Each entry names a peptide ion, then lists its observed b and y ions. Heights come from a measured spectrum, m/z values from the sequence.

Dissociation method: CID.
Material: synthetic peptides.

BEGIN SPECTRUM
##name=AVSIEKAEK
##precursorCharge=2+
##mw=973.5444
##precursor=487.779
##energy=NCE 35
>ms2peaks
147.113 | 2 y1
171.113 | 10 b2
238.147 | 1 y4^2
258.145 | 7 b3
276.155 | 2 y2
314.687 | 1 b6^2
347.193 | 6 y3
350.205 | 1 b7^2
359.211 | 5 y6^2
371.229 | 2 b4
402.727 | 100 y7^2
452.261 | 13 y8^2
475.287 | 13 y4
500.271 | 2 b5
604.330 | 22 y5
628.366 | 4 b6
699.404 | 3 b7
717.414 | 13 y6
804.446 | 80 y7
828.446 | 10 b8
903.515 | 1 y8
END SPECTRUM

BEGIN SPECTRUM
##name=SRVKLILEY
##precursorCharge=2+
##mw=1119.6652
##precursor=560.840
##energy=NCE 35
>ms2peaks
182.081 | 32 y1
236.156 | 1 b4^2
244.140 | 8 b2
311.124 | 15 y2
343.209 | 5 b3
349.240 | 8 b6^2
405.782 | 16 b7^2
424.208 | 12 y3
439.273 | 4 y7^2
470.303 | 100 b8^2
471.304 | 71 b4
517.324 | 8 y8^2
537.292 | 11 y4
584.388 | 20 b5
650.376 | 4 y5
697.472 | 76 b6
778.471 | 2 y6
810.556 | 89 b7
877.539 | 5 y7
939.599 | 32 b8
END SPECTRUM

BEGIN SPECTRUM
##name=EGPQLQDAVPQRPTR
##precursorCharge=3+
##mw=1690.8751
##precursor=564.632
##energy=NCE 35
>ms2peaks
175.119 | 1 y1
187.071 | 1 b2
187.113 | 1 y3^2
265.164 | 1 y4^2
276.167 | 1 y2
284.124 | 1 b3
329.193 | 1 y5^2
373.219 | 1 y3
377.720 | 51 y6^2
412.183 | 1 b4
427.254 | 12 y7^2
462.772 | 13 y8^2
520.286 | 39 y9^2
525.267 | 2 b5
529.320 | 1 y4
584.315 | 100 y10^2
640.857 | 31 y11^2
653.325 | 1 b6
657.379 | 1 y5
660.339 | 1 b12^2
704.886 | 2 y12^2
708.865 | 1 b13^2
753.413 | 2 y13^2
754.432 | 1 y6
759.389 | 1 b14^2
768.352 | 1 b7
781.924 | 1 y14^2
839.389 | 1 b8
853.500 | 1 y7
924.537 | 1 y8
938.458 | 1 b9
1167.623 | 1 y10
END SPECTRUM

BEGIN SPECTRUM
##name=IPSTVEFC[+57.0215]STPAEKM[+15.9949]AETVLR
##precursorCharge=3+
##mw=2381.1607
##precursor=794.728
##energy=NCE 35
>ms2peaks
288.203 | 2 y2
298.176 | 6 b3
309.184 | 2 y5^2
344.703 | 1 y6^2
387.271 | 4 y3
399.224 | 4 b4
418.221 | 2 y7^2
482.268 | 6 y8^2
488.319 | 13 y4
498.292 | 8 b5
546.790 | 4 y9^2
582.308 | 6 y10^2
617.362 | 6 y5
627.335 | 8 b6
630.834 | 44 y11^2
681.358 | 14 y12^2
688.399 | 11 y6
724.874 | 12 y13^2
774.374 | 27 b14^2
774.403 | 27 b7
804.890 | 20 y14^2
835.434 | 13 y7
878.424 | 64 y15^2
883.410 | 3 b16^2
934.434 | 12 b8
942.945 | 89 y16^2
963.529 | 7 y8
998.456 | 4 b18^2
1021.466 | 2 b9
1043.003 | 38 y18^2
1086.519 | 100 y19^2
1092.572 | 5 y9
1104.532 | 9 b20^2
1122.514 | 3 b10
1163.609 | 1 y10
1219.566 | 1 b11
1260.662 | 5 y11
1290.604 | 1 b12
1361.709 | 1 y12
1419.646 | 1 b13
1448.741 | 1 y13
1547.741 | 1 b14
END SPECTRUM

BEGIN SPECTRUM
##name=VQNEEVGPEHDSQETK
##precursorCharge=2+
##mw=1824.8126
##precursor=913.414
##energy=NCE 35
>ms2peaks
342.177 | 2 b3
377.203 | 2 y3
471.220 | 4 b4
487.215 | 1 y8^2
505.262 | 1 y4
560.257 | 1 b10^2
564.252 | 2 y10^2
592.294 | 23 y5
600.262 | 7 b5
613.786 | 4 y11^2
617.770 | 1 b11^2
661.286 | 1 b12^2
678.307 | 2 y12^2
699.331 | 9 b6
707.321 | 11 y6
725.316 | 1 b13^2
742.829 | 5 y13^2
756.352 | 3 b7
789.837 | 2 b14^2
799.850 | 36 y14^2
840.361 | 4 b15^2
844.380 | 12 y7
853.405 | 1 b8
973.422 | 1 y8
982.448 | 4 b9
1070.475 | 30 y9
1119.506 | 8 b10
1127.496 | 100 y10
1226.565 | 30 y11
1234.533 | 17 b11
1321.566 | 3 b12
1355.607 | 9 y12
1449.624 | 6 b13
1484.650 | 4 y13
1578.667 | 10 b14
1598.693 | 7 y14
1679.714 | 2 b15
END SPECTRUM

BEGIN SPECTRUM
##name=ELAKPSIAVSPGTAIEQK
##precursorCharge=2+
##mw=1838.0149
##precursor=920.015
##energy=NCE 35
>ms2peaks
275.171 | 1 y2
314.171 | 1 b3
404.214 | 1 y3
442.266 | 2 b4
455.274 | 1 b9^2
515.282 | 1 y10^2
517.298 | 2 y4
539.319 | 1 b5
547.316 | 1 b11^2
588.335 | 2 y5
607.343 | 1 y12^2
626.351 | 1 b6
689.383 | 2 y6
699.385 | 3 y14^2
718.411 | 1 b15^2
739.435 | 6 b7
746.404 | 3 y7
763.433 | 12 y15^2
798.951 | 6 y16^2
810.472 | 5 b8
843.457 | 28 y8
846.962 | 2 b17^2
855.493 | 5 y17^2
909.540 | 7 b9
930.489 | 23 y9
996.572 | 10 b10
1029.557 | 12 y10
1093.625 | 1 b11
1100.595 | 24 y11
1150.647 | 1 b12
1213.679 | 4 y12
1251.694 | 3 b13
1300.711 | 3 y13
1322.731 | 2 b14
1397.763 | 100 y14
1435.816 | 4 b15
1525.858 | 1 y15
1564.858 | 8 b16
1596.896 | 1 y16
1692.917 | 1 b17
1709.980 | 1 y17
END SPECTRUM

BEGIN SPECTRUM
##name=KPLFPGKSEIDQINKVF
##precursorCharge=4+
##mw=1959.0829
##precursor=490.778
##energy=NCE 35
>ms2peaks
166.086 | 36 y1
170.123 | 1 b3^2
197.128 | 1 y3^2
226.155 | 5 b2
254.150 | 3 y4^2
265.155 | 3 y2
292.184 | 1 b5^2
310.692 | 9 y5^2
328.855 | 1 b9^3
339.239 | 3 b3
374.721 | 10 y6^2
384.742 | 1 b7^2
393.250 | 6 y3
404.892 | 20 b11^3
428.258 | 5 b8^2
432.235 | 6 y7^2
440.910 | 1 y11^3
447.578 | 50 b12^3
459.917 | 2 y12^3
485.273 | 1 b13^3
486.307 | 1 b4
492.779 | 1 b9^2
507.293 | 89 y4
523.287 | 2 b14^3
541.291 | 2 y14^3
549.321 | 17 b10^2
553.298 | 1 y9^2
583.360 | 1 b5
596.814 | 2 y10^2
606.835 | 54 b11^2
611.337 | 3 y16^3
620.377 | 35 y5
640.382 | 1 b6
670.864 | 100 b12^2
689.372 | 1 y12^2
727.406 | 10 b13^2
737.899 | 1 y13^2
748.435 | 2 y6
768.477 | 1 b7
784.428 | 3 b14^2
811.433 | 1 y14^2
848.475 | 40 b15^2
855.509 | 2 b8
863.462 | 1 y7
916.501 | 1 y16^2
1097.635 | 1 b10
1212.662 | 1 b11
1340.721 | 1 b12
END SPECTRUM

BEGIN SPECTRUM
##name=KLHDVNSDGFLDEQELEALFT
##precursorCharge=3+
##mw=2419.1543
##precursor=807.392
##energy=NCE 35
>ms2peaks
242.186 | 1 b2
247.640 | 1 b4^2
267.134 | 8 y2
297.174 | 1 b5^2
354.195 | 1 b6^2
379.245 | 1 b3
380.218 | 1 y3
397.711 | 1 b7^2
451.255 | 1 y4
455.225 | 3 b8^2
483.736 | 1 b9^2
494.272 | 1 b4
557.270 | 9 b10^2
580.298 | 1 y5
593.341 | 2 b5
613.812 | 20 b11^2
671.325 | 10 b12^2
693.382 | 1 y6
707.383 | 2 b6
735.847 | 10 b13^2
794.416 | 1 b7
799.876 | 1 b14^2
822.424 | 1 y7
864.397 | 17 b15^2
909.442 | 3 b8
920.939 | 16 b16^2
950.483 | 1 y8
966.464 | 1 b9
985.461 | 26 b17^2
1020.979 | 50 b18^2
1077.521 | 100 b19^2
1113.532 | 5 b10
1146.537 | 1 y20^2
1151.055 | 78 b20^2
1194.552 | 1 y10
1226.616 | 2 b11
1307.637 | 1 y11
1341.643 | 1 b12
1454.705 | 1 y12
1470.686 | 1 b13
1511.726 | 1 y13
1598.745 | 1 b14
1626.753 | 1 y14
1713.785 | 1 y15
END SPECTRUM

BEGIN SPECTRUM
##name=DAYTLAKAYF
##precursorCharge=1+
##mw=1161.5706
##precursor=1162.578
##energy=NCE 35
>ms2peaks
329.150 | 1 y2
350.135 | 1 b3
400.187 | 1 y3
451.182 | 3 b4
528.282 | 15 y4
564.266 | 8 b5
599.319 | 11 y5
635.304 | 25 b6
712.403 | 4 y6
763.398 | 9 b7
813.451 | 4 y7
834.436 | 100 b8
976.514 | 3 y8
997.499 | 93 b9
1047.551 | 9 y9
END SPECTRUM